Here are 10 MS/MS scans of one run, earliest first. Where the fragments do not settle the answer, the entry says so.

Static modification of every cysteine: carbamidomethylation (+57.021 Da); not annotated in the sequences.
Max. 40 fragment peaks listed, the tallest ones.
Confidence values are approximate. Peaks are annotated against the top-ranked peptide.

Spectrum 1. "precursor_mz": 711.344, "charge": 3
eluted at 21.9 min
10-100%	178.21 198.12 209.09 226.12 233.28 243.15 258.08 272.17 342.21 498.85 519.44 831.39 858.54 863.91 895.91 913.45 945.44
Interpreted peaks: 342.21 (b3) | 945.44 (y17++) | 913.45 (y17-CH4SO++) | 895.91 (y16++) | 226.12 (b2-NH3) | 863.91 (y16-CH4SO++) | 243.15 (b2) | 831.39 (y15++)
Proposed peptides:
1. NKVEGGDFM[Oxidation]SITGERNPHK, 0.60
2. something unlisted, 0.40

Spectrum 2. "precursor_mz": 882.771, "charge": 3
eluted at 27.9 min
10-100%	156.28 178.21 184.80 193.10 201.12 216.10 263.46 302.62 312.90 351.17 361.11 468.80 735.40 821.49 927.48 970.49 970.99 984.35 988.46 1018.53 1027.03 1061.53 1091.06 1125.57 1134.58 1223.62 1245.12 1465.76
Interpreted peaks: 1134.58 (y21++) | 821.49 (y6) | 1091.06 (y20++) | 970.99 (y17++ isotope) | 216.10 (b3) | 1027.03 (y18++) | 201.12 (internal IS) | 1223.62 (y10) | 1465.76 (y12) | 970.49 (y17++) | 1125.57 (y21-H2O++)
Proposed peptides:
1. SAGYSGAISSSNVNKTEGDERLYIK, 0.90

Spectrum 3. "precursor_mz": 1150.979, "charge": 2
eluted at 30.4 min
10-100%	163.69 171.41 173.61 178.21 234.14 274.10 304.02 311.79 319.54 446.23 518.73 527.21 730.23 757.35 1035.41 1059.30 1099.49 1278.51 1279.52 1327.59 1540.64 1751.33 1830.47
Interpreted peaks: 446.23 (y4) | 1279.52 (y11 isotope) | 1278.51 (y11) | 1099.49 (y10-CH4SO) | 234.14 (y2) | 274.10 (internal SEG) | 1327.59 (y12-CH4SO) | 757.35 (y7)
Proposed peptides:
1. MSEGAEASFIDQMM[Oxidation]SSHPDSK, 0.50
2. MSEGAEASFIDQM[Oxidation]MSSHPDSK, 0.40

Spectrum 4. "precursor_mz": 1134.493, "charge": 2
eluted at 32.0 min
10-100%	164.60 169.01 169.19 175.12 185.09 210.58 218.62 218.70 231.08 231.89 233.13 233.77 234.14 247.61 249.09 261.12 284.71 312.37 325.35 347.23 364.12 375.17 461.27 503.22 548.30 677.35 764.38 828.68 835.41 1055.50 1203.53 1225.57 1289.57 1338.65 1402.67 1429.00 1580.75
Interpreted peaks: 835.41 (y8) | 1225.57 (y12-CH4SO) | 1289.57 (y12) | 375.17 (internal PYN) | 364.12 (b3) | 249.09 (b2) | 1055.50 (y10) | 548.30 (y5) | 234.14 (y2) | 461.27 (y4) | 677.35 (y6) | 347.23 (y3) | 764.38 (y7) | 1580.75 (y15-CH4SO) | 1338.65 (y13-CH4SO) | 185.09 (b2-CH4SO) | 261.12 (internal PY) | 233.13 (internal PY-CO) | 503.22 (internal PYNQ) | 231.08 (b2-H2O)
Proposed peptides:
1. M[Oxidation]TDPYNQLSM[Oxidation]GYASESNISK, 0.99

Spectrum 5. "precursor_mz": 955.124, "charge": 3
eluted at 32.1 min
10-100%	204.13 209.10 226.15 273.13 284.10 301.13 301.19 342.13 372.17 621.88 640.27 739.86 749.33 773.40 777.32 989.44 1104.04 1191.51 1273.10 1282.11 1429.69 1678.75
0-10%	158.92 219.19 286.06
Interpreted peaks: 301.19 (y3) | 372.17 (b3) | 301.13 (b2) | 1429.69 (y13) | 777.32 (b6) | 749.33 (a6) | 204.13 (y2) | 226.15 (internal PK) | 989.44 (b17++) | 773.40 (y7) | 1191.51 (b10-H2O) | 342.13 (internal PED) | 1104.04 (y20-NH3++) | 640.27 (b5) | 209.10 (internal HA) | 273.13 (a2)
Proposed peptides:
1. YHAMHHPFTSPKPEDMALLETEPGK, 0.90

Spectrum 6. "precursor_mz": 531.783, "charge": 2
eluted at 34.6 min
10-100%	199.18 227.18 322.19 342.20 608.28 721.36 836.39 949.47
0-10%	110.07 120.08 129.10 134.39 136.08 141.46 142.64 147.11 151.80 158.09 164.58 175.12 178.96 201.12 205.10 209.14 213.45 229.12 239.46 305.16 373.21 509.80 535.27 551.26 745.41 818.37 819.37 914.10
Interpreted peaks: 836.39 (y7) | 199.18 (a2) | 322.19 (y2) | 721.36 (y6) | 608.28 (y5) | 342.20 (b3) | 949.47 (y8) | 227.18 (b2) | 819.37 (y7-NH3) | 175.12 (y1) | 120.08 (imm. F) | 229.12 (internal ID) | 551.26 (y4) | 201.12 (internal ID-CO) | 158.09 (y1-NH3) | 818.37 (y7-H2O) | 305.16 (y2-NH3)
Proposed peptides:
1. IIDLGNDFR, 0.99

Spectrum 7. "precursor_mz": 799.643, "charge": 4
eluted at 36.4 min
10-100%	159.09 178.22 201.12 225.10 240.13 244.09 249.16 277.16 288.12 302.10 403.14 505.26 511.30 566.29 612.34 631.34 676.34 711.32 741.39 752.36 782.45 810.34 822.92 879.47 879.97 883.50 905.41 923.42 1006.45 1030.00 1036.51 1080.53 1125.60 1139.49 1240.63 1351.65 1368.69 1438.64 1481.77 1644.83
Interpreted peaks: 923.42 (b9) | 883.50 (y8) | 612.34 (y5) | 1240.63 (y11) | 1036.51 (b10) | 822.92 (y14++) | 302.10 (internal DAD) | 1125.60 (y10) | 1351.65 (y12-NH3) | 1481.77 (y13) | 782.45 (y7) | 676.34 (y12-NH3++) | 1368.69 (y12) | 741.39 (y13++) | 249.16 (internal IY-CO) | 879.97 (y15++ isotope) | 1438.64 (b14) | 403.14 (internal TDAD) | 566.29 (b5) | 905.41 (b9-H2O) | 277.16 (internal IY) | 1030.00 (y18++) | 244.09 (internal QD) | 1080.53 (y19++) | 879.47 (y15++) | 711.32 (b14-NH3++) | 752.36 (b7) | 201.12 (b2) | 511.30 (y4) | 1644.83 (y14) | 288.12 (internal TDA)
Proposed peptides:
1. ISIDHADGNLTDADIYLQDNQTGITHNLK, 0.99

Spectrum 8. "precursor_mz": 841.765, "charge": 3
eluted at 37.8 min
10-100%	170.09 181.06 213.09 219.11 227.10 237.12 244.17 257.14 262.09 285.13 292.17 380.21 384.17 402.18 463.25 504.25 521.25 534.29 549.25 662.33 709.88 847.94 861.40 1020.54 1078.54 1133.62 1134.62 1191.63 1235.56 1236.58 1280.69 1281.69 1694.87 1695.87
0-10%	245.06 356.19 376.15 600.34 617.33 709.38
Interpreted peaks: 1078.54 (y9) | 262.09 (b2) | 1695.87 (y14 isotope) | 1191.63 (y10) | 847.94 (y14++) | 1694.87 (y14) | 245.06 (b2-NH3)
Proposed peptides:
1. NM[Oxidation]INLQVPDYKLPEDLDKYAK, 0.60
2. something unlisted, 0.40

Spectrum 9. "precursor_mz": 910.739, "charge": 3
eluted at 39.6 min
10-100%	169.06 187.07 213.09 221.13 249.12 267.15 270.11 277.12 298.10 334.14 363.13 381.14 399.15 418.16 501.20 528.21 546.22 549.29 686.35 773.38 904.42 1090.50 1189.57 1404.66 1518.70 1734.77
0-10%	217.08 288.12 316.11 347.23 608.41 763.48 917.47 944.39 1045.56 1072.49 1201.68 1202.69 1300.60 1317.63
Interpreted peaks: 1090.50 (y9) | 773.38 (y7) | 904.42 (y8) | 1189.57 (y10) | 399.15 (b4-H2O) | 686.35 (y6) | 277.12 (internal FE) | 334.14 (internal FEG) | 549.29 (y5) | 249.12 (internal TF) | 298.10 (b3-H2O) | 221.13 (internal TF-CO) | 187.07 (b2) | 1518.70 (y13) | 169.06 (b2-H2O) | 1404.66 (y12) | 546.22 (b5-H2O) | 418.16 (internal SENS) | 1734.77 (y15) | 316.11 (b3) | 288.12 (a3) | 217.08 (internal SE) | 347.23 (y3) | 1317.63 (y11) | 1072.49 (y9-H2O) | 1300.60 (y11-NH3)
Proposed peptides:
1. EGETFFEGVSENSQVWMSHSDSIK, 0.99

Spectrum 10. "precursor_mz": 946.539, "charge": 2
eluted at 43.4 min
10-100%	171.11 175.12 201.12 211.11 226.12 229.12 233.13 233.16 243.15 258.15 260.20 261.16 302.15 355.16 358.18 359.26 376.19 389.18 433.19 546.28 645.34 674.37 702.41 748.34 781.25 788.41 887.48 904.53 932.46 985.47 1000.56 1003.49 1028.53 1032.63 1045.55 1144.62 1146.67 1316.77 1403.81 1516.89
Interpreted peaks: 229.12 (b2) | 904.53 (y8) | 376.19 (b3) | 201.12 (a2) | 1403.81 (y13) | 260.20 (y2) | 645.34 (b12++) | 546.28 (internal PFGML) | 1316.77 (y12) | 1032.63 (y9) | 1146.67 (y10) | 233.16 (internal FI-CO) | 302.15 (internal PFG) | 359.26 (y3) | 211.11 (b2-H2O) | 358.18 (b3-H2O) | 243.15 (internal NK) | 433.19 (internal PFGM) | 1516.89 (y14) | 258.15 (internal ISG) | 702.41 (y13++) | 261.16 (internal FI) | 171.11 (internal GL)
Proposed peptides:
1. EVFISGLNKPFGMLVLK, 0.99

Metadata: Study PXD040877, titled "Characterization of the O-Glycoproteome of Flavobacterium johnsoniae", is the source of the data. The sample was taken from Flavobacterium johnsoniae UW101. Digestion: trypsin. Acquired on Orbitrap Fusion Lumos.